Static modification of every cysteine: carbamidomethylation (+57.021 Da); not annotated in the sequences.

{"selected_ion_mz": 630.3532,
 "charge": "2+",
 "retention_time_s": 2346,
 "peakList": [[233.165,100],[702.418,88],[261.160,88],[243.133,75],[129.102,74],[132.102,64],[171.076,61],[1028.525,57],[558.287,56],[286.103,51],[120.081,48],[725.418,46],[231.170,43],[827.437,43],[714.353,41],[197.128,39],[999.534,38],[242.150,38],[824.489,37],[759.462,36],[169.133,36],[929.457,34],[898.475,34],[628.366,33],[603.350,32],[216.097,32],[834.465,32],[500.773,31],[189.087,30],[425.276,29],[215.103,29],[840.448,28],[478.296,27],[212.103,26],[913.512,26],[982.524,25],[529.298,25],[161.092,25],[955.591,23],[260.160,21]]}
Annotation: 233.17 is a2, 702.42 is b6, 261.16 is b2, 243.13 is y2-NH3, 132.10 is y1, 558.29 is y5, 120.08 is imm. F, 197.13 is internal-VP, 242.15 is y2-H2O, 169.13 is internal-VP-CO, 603.35 is b5, 216.10 is internal-SQ, 500.77 is b9++, 215.10 is internal-DV, 212.10 is internal-PN, 913.51 is b8, 260.16 is y2
Ranking:
1) IFVKDVPNSQL [almost certain, 99%]
Molecular formula: C58H94N14O17
Error: -0.2 ppm
Share of listed intensity explained: 49%
Backbone bonds with an ion: 6 of 10
Protein: YTH domain-containing family protein 2 (YTHDF2, Q9Y5A9)
Residues: 500-510
Species: Homo sapiens
Order taken from the database: I1-F2, V3-D5, P7-N8

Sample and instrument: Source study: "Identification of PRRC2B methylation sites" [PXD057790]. Biological source: Homo sapiens. Experimental condition: strain: HEK 293T; extract: chymotrypsin digest. The sample was digested using chymotrypsin. Spectra were acquired by HCD fragmentation; the instrument was Q Exactive.